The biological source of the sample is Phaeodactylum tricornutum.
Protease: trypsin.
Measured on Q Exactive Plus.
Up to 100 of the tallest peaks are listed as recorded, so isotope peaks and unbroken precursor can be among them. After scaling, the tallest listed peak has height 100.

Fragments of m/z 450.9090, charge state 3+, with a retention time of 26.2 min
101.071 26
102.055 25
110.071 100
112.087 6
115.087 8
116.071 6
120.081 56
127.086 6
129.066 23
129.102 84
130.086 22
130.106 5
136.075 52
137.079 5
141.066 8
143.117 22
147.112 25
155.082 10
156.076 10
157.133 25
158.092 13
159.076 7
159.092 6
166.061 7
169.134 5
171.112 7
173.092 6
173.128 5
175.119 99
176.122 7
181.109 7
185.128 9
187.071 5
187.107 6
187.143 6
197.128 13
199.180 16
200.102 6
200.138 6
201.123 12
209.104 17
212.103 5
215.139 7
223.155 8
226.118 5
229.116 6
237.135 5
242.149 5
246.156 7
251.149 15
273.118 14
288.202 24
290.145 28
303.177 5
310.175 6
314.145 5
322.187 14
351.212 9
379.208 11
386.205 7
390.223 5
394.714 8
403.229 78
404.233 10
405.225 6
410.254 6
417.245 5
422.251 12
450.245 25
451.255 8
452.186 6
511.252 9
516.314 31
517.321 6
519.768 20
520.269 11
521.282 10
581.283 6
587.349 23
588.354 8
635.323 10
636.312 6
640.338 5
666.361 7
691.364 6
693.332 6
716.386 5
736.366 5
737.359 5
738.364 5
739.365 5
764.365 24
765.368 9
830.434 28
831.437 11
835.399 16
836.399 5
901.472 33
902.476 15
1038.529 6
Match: AGALHAGGEALIDR
Certainty: 99%
PTMs: none; Chemical formula: C57H95N19O19; Calculated monoisotopic mass: 1349.7052 Da; Precursor mass error: +0.0 ppm; Intensity explained: 59%; Cleavages seen: 12 of 13; Protein: Ribosomal protein (PTTT1_LOCUS50296, A0A8J9TYM9); Taxon: Phaeodactylum tricornutum; Stretches of unproven order: none
Peak labels: 175.119: y1+, 290.145: y2+, 403.229: y3+, 516.314: y4+, 587.349: y5+, 716.386: y6+, 830.434: y8+, 901.472: y9+, 1038.529: y10+, 519.768: y10++, 640.338: y13++, 129.066: b2+, 200.102: b3+, 521.282: b6+, 635.323: b8+, 764.365: b9+, 835.399: b10+, 158.092: y1-NH3+, 273.118: y2-NH3+, 386.205: y3-NH3+, 511.252: y10-NH3++, 101.071: a2+, 736.366: a9+, 157.133: int. AL-CO, 159.076: int. GE-CO, 181.109: int. HA-CO, 185.128: int. AL, 187.071: int. GE, 201.123: int. ID-CO, 209.104: int. HA, 223.155: int. LH-CO, 229.116: int. ID, 242.149: int. GAL, 251.149: int. LH, 322.187: int. ALH, 379.208: int. GALH, 102.055: imm. E, 110.071: imm. H, 112.087: imm. R-NH3, 176.122: y1+ iso1, 404.233: y3+ iso1, 517.321: y4+ iso1, 520.269: y10++ iso1, 588.354: y5+ iso1, 765.368: b9+ iso1, 831.437: y8+ iso1, 836.399: b10+ iso1, 902.476: y9+ iso1